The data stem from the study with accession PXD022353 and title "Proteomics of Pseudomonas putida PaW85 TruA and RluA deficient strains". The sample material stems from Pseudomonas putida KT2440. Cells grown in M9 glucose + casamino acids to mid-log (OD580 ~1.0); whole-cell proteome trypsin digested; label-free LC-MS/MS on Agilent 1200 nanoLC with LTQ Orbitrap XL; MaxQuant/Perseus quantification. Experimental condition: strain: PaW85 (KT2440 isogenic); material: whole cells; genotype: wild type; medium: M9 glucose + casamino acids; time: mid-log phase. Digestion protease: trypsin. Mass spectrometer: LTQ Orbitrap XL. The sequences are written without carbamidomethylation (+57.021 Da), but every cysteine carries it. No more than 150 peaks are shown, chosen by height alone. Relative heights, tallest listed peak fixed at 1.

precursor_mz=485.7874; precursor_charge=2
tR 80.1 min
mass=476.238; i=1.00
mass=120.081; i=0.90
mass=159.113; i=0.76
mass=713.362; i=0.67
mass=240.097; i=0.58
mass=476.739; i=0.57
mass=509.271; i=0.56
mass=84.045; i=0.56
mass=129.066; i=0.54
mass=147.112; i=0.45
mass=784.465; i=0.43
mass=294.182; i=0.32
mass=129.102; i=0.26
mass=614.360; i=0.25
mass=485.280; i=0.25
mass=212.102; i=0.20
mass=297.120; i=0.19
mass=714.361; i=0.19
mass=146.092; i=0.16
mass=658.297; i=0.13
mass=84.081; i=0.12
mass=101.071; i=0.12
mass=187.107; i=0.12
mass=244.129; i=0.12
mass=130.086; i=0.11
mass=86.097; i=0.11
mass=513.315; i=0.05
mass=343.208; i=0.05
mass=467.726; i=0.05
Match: SVGLTAVPAR, 0.99
Elemental formula: C42H75N13O13
Theoretical neutral mass: 969.5607 Da
Matched intensity: 19%
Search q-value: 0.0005
Source protein: ATP-binding protein (PP_3988, Q88FU4)
Protein positions: 580-589
Protein's organism: Pseudomonas putida
Neutral mass: 969.560 Da
Peak labels: [(86.097, "imm L/I"), (159.113, "a2"), (187.107, "b2"), (244.129, "b3"), (343.208, "y3"), (513.315, "y5"), (614.360, "y6"), (784.465, "y8")]